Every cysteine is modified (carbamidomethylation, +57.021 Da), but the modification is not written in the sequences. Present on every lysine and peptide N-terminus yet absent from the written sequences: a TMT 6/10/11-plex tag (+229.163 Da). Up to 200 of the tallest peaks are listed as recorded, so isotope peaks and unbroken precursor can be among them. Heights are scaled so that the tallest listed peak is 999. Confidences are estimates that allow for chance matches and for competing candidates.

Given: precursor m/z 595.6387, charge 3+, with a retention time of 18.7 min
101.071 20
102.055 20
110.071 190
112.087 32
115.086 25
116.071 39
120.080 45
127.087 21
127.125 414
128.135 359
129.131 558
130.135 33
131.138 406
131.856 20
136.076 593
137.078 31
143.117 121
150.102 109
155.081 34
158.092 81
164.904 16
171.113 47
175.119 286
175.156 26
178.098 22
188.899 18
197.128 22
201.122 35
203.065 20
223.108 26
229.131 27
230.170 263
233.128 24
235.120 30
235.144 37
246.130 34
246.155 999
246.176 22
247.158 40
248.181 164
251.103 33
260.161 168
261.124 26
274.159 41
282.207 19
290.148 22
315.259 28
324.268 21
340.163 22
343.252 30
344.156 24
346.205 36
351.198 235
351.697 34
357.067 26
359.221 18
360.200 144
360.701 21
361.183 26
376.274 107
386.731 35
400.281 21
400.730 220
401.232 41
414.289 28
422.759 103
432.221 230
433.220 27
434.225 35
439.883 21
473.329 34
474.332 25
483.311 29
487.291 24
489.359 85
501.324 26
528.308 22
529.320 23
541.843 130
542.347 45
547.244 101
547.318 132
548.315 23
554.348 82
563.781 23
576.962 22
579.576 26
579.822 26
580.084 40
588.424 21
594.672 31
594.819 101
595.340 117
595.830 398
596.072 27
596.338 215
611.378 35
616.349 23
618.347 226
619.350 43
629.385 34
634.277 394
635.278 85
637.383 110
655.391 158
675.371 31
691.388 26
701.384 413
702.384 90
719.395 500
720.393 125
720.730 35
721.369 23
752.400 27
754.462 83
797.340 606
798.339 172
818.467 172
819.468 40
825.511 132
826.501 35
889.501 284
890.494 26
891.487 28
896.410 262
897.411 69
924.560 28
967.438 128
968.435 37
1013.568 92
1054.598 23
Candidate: M[Oxidation]GIATVAVYSDADAR
Confidence: 0.99
PTMs: oxidation on M1; Formula: C73[13C]4H126N19[15N]O26S; Monoisotopic mass: 1783.8977 Da; Bonds covered: 12 of 14; Measured neutral mass: 1783.894 Da; Stretches of unproven order: M1-G2, I3-A4
Explained peaks:
mz,ion
112.087,imm R-NH3
127.125,reporter ion
128.135,reporter ion
129.131,reporter ion
130.135,reporter ion
131.138,reporter ion
136.076,imm Y
137.078,imm Y 13C
143.117,internal-GI-CO
158.092,y1-NH3
171.113,internal-GI
175.119,y1
201.122,internal-TV
203.065,internal-SD
223.108,internal-YS-CO
229.131,y2-NH3
230.170,intact tag
246.155,y2
247.158,y2 13C
251.103,internal-YS
344.156,y3-NH3
361.183,y3
432.221,y4
433.220,y4 13C
434.225,b2
483.311,b3-CH4SO
547.244,y5
554.348,b4-CH4SO
618.347,b4
619.350,b4 13C
634.277,y6
635.278,y6 13C
701.384,b5-H2O
702.384,b5-H2O 13C
719.395,b5
720.393,b5 13C
754.462,b6-CH4SO
797.340,y7
798.339,y7 13C
818.467,b6
819.468,b6 13C
889.501,b7
896.410,y8
897.411,y8 13C
967.438,y9
968.435,y9 13C

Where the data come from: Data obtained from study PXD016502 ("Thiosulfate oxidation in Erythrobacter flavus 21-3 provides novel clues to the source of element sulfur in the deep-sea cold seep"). Material from Qipengyuania flava was analysed. Experimental condition: strain: 21-3; genome: CP032228; material: cells; genotype: wild type; medium: 2216E marine broth in artificial seawater. The sample was digested using trypsin. The peptide ions were fragmented by HCD; the mass spectrometer was Q Exactive Plus.